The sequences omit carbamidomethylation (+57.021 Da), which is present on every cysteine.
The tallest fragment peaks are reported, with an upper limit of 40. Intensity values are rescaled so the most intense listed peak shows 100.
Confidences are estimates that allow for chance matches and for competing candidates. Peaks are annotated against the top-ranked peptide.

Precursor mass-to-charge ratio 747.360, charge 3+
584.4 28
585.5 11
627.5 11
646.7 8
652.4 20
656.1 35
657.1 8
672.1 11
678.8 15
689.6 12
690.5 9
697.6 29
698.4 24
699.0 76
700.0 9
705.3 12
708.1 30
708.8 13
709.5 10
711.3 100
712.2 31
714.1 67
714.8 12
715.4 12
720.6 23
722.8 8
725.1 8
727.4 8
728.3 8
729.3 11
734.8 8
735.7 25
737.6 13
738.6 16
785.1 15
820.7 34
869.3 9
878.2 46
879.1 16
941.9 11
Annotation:
ion	m/z
b13²⁺	678.8
y6-H3PO4 or b8-H3PO4	715.4
Potential peptides:
#1 S[Phospho]FLVGSAAQSLSKACT[Phospho]IAIR, 0.30
#2 S[Phospho]FLVGSAAQSLS[Phospho]KACTIAIR, 0.15
#3 S[Phospho]FLVGSAAQS[Phospho]LSKACTIAIR, 0.10
#4 S[Phospho]FLVGS[Phospho]AAQSLSKACTIAIR, 0.05
#5 another sequence or form, 0.40
Localization is not certain.
Neutral mass: 2239.058 Da

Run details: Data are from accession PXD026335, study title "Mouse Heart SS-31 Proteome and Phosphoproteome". The origin of the sample is Mus musculus. The sample: material: heart; extract: phosphopeptide enrichment (Fe-IMAC); method: LTQ Orbitrap Velos, CID ion trap MS/MS. Enzyme used for proteolysis: trypsin. Precursor fragmentation: CID. Fragments were measured at unit resolution, so match them within 0.5 m/z.